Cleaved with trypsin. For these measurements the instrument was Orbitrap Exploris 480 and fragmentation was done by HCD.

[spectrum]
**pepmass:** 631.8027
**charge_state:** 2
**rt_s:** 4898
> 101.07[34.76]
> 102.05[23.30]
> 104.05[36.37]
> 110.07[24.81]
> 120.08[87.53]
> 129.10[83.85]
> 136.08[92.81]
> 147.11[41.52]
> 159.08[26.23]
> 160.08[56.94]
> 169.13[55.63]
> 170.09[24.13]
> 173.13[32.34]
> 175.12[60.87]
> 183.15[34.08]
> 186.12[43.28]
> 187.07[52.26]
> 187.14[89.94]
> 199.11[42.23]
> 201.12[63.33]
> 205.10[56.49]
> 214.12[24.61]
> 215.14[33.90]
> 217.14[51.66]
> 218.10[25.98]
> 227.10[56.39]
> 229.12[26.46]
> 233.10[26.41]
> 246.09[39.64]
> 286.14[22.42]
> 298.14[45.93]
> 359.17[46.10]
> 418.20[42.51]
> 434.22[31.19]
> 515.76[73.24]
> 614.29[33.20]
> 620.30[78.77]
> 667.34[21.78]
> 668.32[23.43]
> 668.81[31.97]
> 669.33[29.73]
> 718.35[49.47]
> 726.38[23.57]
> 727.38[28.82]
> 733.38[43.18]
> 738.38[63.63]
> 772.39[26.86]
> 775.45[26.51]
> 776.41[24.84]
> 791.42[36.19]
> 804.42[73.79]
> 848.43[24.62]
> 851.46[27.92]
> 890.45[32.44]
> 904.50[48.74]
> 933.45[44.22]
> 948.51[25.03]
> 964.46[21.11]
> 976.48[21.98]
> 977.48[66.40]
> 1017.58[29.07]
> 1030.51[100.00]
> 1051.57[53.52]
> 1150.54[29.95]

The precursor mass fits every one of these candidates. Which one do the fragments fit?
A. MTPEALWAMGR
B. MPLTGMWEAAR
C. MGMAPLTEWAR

A: MTPEALWAMGR. Matches (b and y ions) = 9 for A, 1 for B and 1 for C.

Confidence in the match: 0.99
Ion assignments: 102.05 E immonium, 104.05 M immonium, 175.12 y1+, 205.10 a2+, 233.10 b2+, 298.14 PEA internal, 434.22 y4+, 515.76 y9++, 620.30 y5+, 733.38 y6+, 804.42 y7+, 933.45 y8+, 1030.51 y9+